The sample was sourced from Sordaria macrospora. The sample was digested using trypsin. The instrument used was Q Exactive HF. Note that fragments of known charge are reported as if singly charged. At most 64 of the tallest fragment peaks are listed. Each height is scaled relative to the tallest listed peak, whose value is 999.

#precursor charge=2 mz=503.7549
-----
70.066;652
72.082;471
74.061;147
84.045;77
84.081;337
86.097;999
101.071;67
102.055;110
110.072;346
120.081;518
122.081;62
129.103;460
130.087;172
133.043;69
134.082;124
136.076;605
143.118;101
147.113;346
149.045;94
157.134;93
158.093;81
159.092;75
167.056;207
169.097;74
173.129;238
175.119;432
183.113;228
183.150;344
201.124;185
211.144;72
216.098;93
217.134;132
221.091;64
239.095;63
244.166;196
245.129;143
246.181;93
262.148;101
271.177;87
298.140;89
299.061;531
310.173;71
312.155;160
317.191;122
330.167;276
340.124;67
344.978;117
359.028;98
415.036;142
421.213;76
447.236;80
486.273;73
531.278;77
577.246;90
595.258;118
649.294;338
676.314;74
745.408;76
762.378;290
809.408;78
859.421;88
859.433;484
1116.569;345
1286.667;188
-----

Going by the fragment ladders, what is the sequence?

The precursor sits at m/z 503.7549 with charge 2+, so the neutral mass is 1005.495 Da.

y ladder, starting at 19.018 for water plus a proton, read from the C-terminus:
y1 147.113: +128.095 = K
y2 310.173: +163.060 = Y
y3 447.236: +137.063 = H
y5 649.294: +202.058 = a mass that would fit A + M, or D + S
y6 762.378: +113.084 = L/I
y7 859.433: +97.055 = P
Spacing between the final y ion and MH+: 147.07 = F

That gives FPL(202.058 Da)HYK; these steps do not settle the rest. L = Leu or Ile.

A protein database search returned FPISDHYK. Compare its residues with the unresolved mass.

Gap 202.058 -> SD (202.059)
Total: 1005.492 Da calculated, 1005.495 Da from the precursor.

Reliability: secure
Marked peaks: 147.113 is y1 +K; 310.173 is y2 +Y; 447.236 is y3 +H; 649.294 is y5 +SD; 762.378 is y6 +I; 859.433 is y7 +P; 245.129 is b2 +FP; 129.103 is y1-H2O; 130.087 is y1-NH3; 421.213 is y7-H2O++; 217.134 is a2; 173.129 is IS-CO internal; 183.113 is IS-H2O internal; 183.150 is PI-CO internal; 201.124 is IS internal; 211.144 is PI internal; 340.124 is SDH internal; 70.066 is imm P; 84.081 is imm K-NH3; 86.097 is imm L/I; 110.072 is imm H; 120.081 is imm F; 136.076 is imm Y